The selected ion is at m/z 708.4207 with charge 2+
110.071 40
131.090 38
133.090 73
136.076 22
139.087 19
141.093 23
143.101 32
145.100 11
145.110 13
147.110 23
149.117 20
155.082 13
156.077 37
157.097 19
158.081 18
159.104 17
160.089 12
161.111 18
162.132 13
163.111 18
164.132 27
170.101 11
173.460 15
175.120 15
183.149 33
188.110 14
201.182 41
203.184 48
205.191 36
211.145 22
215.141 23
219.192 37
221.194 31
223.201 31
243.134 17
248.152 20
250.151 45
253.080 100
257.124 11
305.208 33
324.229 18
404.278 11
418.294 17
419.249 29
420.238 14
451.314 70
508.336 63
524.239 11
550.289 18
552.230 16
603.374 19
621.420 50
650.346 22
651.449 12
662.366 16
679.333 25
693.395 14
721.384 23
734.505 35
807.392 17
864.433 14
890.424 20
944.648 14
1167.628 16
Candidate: LEDNPIILGK(+304.21)
Confidence in the match: 99%
Calculated mass: 1414.8338 Da
Cleavages seen: 6 of 9
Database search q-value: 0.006
Protein: Mimecan (OGN, A0A8D0X3E2)
Organism: Sus scrofa
Matched peaks: a2 (215.141) | b2 (243.134) | y1 (451.314) | y2 (508.336) | b5-NH3 (552.230) | y3 (621.420) | y4 (734.505) | y6 (944.648)

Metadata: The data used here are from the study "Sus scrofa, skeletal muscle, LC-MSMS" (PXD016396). The material is from Sus scrofa domesticus. Recorded for this sample: run type: fraction series; strain: Duroc x Landrace x Large White crossbred; material: longissimus dorsi skeletal muscle; multiplexed diets: control (1.31% lysine), lysine deficiency (0.83% lysine), lysine rescue, pooled reference; fraction: 10. Digestion enzyme: trypsin. The measurements used Orbitrap Fusion as the mass spectrometer and HCD for fragmentation.